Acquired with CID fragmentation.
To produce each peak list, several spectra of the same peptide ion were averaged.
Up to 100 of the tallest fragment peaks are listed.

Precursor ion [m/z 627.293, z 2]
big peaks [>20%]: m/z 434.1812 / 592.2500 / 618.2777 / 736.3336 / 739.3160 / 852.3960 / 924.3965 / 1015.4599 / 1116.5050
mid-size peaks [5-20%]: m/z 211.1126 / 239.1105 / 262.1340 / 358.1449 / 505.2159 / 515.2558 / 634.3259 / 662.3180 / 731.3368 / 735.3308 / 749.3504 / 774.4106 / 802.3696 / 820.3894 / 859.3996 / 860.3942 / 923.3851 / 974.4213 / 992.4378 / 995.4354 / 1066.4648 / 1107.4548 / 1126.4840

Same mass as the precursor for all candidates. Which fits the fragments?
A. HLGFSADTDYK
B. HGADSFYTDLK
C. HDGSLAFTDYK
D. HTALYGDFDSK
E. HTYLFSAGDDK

Answer: E
Count the b and y ions that match: 2 for A, 2 for B, 2 for C, 4 for D and 15 for E.

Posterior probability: 99%
Assigned peaks: 211.11 is a2; 239.11 is b2; 262.13 is y2; 434.18 is y4; 505.22 is y5; 515.26 is b4; 592.25 is y6; 618.28 is precursor-H2O(2+); 634.33 is a5; 662.32 is b5; 731.34 is b6-H2O; 739.32 is y7; 749.35 is b6; 802.37 is b7-H2O; 820.39 is b7; 852.40 is y8; 859.40 is b8-H2O; 974.42 is b9-H2O; 992.44 is b9; 1015.46 is y9; 1107.45 is b10; 1116.51 is y10